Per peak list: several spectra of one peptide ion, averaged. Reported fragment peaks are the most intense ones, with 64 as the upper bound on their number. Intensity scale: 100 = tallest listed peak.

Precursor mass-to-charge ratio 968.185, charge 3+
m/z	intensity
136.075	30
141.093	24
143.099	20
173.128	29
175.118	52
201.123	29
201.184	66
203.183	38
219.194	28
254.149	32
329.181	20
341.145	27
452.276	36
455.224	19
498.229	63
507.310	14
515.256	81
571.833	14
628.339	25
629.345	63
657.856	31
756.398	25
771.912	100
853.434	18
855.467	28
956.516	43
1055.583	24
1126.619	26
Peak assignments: y1 +R 175.12, y5 515.26, y6 +L 628.34, y7 +Q 756.40, y8 +V 855.47, y9 +T 956.52, y10 +V 1055.58, y11 +A 1126.62, b1 +[iTRAQ8plex]-F 452.28, b3 2+ +K[iTRAQ8plex]E 507.31, b4 2+ +E 571.83, b5 2+ +D 629.35, b6 2+ +G 657.86, b8 2+ +ID 771.91, b9 2+ +Y 853.43, y5-NH3 498.23, internal-VT-CO 173.13, internal-VT 201.12, internal-TVQ 329.18, internal-PGGE 341.15, immonium Y 136.08
Potential peptides: {"[iTRAQ8plex]-FK[iTRAQ8plex]EEDGIDYAAVTVQLPGGER": 0.99}
Modified residues: an iTRAQ 8-plex tag on the N-terminus and an iTRAQ 8-plex tag on K2 | Matched intensity: 77%

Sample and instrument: The sample is from Arabidopsis thaliana. Fragmented by HCD.